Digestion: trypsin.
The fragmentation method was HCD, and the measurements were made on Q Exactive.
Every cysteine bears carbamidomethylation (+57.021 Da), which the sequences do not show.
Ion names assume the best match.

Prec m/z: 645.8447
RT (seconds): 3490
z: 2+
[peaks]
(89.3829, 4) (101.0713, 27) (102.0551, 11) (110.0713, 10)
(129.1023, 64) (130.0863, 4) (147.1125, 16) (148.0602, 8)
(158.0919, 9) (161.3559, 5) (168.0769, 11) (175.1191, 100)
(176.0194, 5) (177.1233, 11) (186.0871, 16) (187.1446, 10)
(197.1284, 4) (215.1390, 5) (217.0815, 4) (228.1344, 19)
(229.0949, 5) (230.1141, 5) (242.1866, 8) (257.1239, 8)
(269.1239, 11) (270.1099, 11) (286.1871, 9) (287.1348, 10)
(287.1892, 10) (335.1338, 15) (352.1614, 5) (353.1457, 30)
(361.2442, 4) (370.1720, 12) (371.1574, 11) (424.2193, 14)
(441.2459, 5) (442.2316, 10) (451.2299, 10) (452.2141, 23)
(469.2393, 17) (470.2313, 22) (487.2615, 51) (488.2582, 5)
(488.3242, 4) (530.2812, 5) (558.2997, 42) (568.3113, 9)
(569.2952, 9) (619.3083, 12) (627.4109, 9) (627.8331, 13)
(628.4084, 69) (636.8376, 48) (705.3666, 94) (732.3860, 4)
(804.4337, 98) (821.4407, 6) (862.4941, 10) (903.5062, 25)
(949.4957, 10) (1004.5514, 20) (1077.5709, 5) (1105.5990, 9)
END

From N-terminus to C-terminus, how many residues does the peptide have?
Peptide length = 12 residues.

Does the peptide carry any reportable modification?
No, none.

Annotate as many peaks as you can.
175.1191 y1 | 705.3666 y6 | 487.2615 y4 | 636.8376 prec-H2O++ | 558.2997 y5 | 101.0713 a1 | 903.5062 y8 | 1004.5514 y9 | 469.2393 b5-H2O | 186.0871 b2 | 370.1720 b4-H2O | 168.0769 b2-H2O | 270.1099 b3-NH3 | 269.1239 b3-H2O | 371.1574 b4-NH3 | 287.1348 b3 | 569.2952 b6-NH3 | 158.0919 a2 | 568.3113 b6-H2O | 1105.5990 y10

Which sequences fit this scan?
{"QGTTVVFAPSQR": "99%"}

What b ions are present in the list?
b2 and b3.

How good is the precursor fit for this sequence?
Error +1.6 ppm vs. calculated m/z 645.8437.